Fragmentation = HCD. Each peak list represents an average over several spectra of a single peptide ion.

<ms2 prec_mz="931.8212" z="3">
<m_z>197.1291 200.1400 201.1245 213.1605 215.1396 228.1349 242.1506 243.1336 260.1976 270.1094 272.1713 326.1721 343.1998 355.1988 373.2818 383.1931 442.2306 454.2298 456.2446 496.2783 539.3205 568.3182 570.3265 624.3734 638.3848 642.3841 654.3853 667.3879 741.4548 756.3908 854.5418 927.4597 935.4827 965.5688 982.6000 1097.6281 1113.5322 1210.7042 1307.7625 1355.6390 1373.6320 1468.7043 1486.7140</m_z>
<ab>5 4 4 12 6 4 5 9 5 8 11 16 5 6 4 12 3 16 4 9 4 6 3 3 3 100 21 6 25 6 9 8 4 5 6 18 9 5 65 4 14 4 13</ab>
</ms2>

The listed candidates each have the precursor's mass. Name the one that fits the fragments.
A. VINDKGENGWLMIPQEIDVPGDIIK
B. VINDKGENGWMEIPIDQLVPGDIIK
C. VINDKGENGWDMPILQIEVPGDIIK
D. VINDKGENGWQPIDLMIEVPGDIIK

B
Matched ions (b and y): 10 for A, 18 for B, 10 for C and 10 for D.

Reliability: confident
Peak assignments: {"y2 +IK": 260.1976, "y3 +I": 373.2818, "y6 +PGD": 642.3841, "y7 +V": 741.4548, "y8 +L": 854.5418, "y9 +Q": 982.6000, "y10 +D": 1097.6281, "y11 +I": 1210.7042, "y12 +P": 1307.7625, "y12++": 654.3853, "b2 +VI": 213.1605, "b4 +ND": 442.2306, "b5 +K": 570.3265, "b7 +GE": 756.3908, "b9 +NG": 927.4597, "b10 +W": 1113.5322, "b12 +ME": 1373.6320, "b13 +I": 1486.7140, "y6-H2O": 624.3734, "y9-NH3": 965.5688, "b13-H2O": 1468.7043, "int. VP": 197.1291, "int. IN-CO": 200.1400, "int. EI-CO": 215.1396, "int. IN": 228.1349, "int. QL": 242.1506, "int. EI": 243.1336, "int. PGD": 270.1094, "int. PID": 326.1721, "int. PGDI": 383.1931, "int. PIDQ": 454.2298, "int. DQLV": 456.2446, "int. PGDII": 496.2783}